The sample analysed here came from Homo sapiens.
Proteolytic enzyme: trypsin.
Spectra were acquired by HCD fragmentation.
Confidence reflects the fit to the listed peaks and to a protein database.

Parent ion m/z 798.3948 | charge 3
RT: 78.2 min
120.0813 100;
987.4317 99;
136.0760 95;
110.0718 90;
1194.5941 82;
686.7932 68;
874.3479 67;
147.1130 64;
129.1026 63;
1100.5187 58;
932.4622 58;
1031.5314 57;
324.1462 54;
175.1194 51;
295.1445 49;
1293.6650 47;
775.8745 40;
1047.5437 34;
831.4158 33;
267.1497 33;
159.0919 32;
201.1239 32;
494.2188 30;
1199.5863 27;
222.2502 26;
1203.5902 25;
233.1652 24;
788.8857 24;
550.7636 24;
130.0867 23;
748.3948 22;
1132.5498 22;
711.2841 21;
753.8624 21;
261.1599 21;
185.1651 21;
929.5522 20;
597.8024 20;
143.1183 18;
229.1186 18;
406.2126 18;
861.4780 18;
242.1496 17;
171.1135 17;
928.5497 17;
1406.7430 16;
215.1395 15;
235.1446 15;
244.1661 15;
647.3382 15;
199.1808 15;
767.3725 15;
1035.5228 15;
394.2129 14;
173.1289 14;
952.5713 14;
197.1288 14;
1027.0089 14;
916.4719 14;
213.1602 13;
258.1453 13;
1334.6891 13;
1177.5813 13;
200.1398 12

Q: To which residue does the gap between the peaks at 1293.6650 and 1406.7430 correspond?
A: The gap comes to 113.0780. The residue that fits is leucine or isoleucine (L/I), residue mass 113.0841.

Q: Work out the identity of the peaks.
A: 147.1130 [y1], 406.2126 [y3], 831.4158 [y7], 932.4622 [y8], 1031.5314 [y9], 1194.5941 [y10], 597.8024 [y10²⁺], 1293.6650 [y11], 647.3382 [y11²⁺], 1406.7430 [y12], 1035.5228 [y18²⁺], 324.1462 [b2], 711.2841 [b6], 874.3479 [b7], 987.4317 [b8], 494.2188 [b8²⁺], 1100.5187 [b9], 550.7636 [b9²⁺], 1199.5863 [b10], 129.1026 [y1-H2O], 130.0867 [y1-NH3], 258.1453 [y2-NH3], 1027.0089 [y18-NH3²⁺], 173.1289 [VT-CO internal], 185.1651 [IV-CO internal], 201.1239 [VT internal], 213.1602 [IV internal], 110.0718 [imm. H], 136.0760 [imm. Y], 159.0919 [imm. W]

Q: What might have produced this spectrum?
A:
1. HWQDSGYLIVYVTGRPDMQK (0.99)

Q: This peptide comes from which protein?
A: Membrane-associated phosphatidylinositol transfer protein 1 (PITPNM1, O00562), residues 1054 to 1073.

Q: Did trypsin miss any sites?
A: None present.